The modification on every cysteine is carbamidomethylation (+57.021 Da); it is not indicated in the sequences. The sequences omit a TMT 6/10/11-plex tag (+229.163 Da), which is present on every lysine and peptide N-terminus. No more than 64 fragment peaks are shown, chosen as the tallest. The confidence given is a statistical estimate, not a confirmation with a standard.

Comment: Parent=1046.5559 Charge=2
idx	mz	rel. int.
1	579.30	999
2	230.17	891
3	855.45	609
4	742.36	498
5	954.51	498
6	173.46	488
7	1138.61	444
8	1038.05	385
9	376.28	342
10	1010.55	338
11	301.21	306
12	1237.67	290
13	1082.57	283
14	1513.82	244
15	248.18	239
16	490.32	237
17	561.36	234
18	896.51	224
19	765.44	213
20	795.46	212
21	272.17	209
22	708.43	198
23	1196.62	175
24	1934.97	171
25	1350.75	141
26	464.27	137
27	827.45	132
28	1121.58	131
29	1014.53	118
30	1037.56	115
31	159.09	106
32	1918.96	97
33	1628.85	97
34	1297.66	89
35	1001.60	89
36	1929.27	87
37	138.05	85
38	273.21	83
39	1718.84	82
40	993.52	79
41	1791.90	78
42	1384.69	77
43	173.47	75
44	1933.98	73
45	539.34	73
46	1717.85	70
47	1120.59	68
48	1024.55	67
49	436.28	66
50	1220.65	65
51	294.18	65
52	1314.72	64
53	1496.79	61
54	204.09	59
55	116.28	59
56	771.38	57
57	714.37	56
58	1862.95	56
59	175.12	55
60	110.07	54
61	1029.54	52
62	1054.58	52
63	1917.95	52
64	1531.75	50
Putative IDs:
  AYDYLVQNTSFANK: 99%
Modifications: only the fixed ones
Chemical formula: C90[13C]8H148N20[15N]2O28
Precursor mass error: -3.3 ppm
Intensity explained: 76%
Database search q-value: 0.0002
Protein: Tripeptidyl-peptidase 2 (TPP2, P29144)
Location: 507-520
Protein's organism: Homo sapiens
Measured neutral mass: 2091.097 Da
Order not shown by the fragments: none
Peak annotations: 579.30 is b(3), 230.17 is whole tag, 855.45 is b(5), 742.36 is b(4), 954.51 is b(6), 1138.61 is y(8), 1038.05 is precursor-NH3^2, 376.28 is y(1), 1010.55 is y(7), 301.21 is b(1), 1237.67 is y(9), 1082.57 is b(7), 1513.82 is y(11), 490.32 is y(2), 561.36 is y(3), 896.51 is y(6), 795.46 is y(5), 708.43 is y(4), 1196.62 is b(8), 1350.75 is y(10), 464.27 is b(2), 827.45 is a(5), 1121.58 is y(8)-NH3, 1037.56 is precursor-H2O^2, 1628.85 is y(12), 1297.66 is b(9), 273.21 is a(1), 993.52 is y(7)-NH3, 1791.90 is y(13), 1384.69 is b(10), 1120.59 is y(8)-H2O, 436.28 is a(2), 1220.65 is y(9)-NH3, 1496.79 is y(11)-NH3, 714.37 is a(4), 1054.58 is a(7), 1531.75 is b(11)

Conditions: The biological material was derived from Homo sapiens. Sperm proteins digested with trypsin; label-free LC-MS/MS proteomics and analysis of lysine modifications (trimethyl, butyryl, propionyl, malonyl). The enzyme used for digestion was trypsin. Run on Orbitrap Fusion, fragmented with HCD.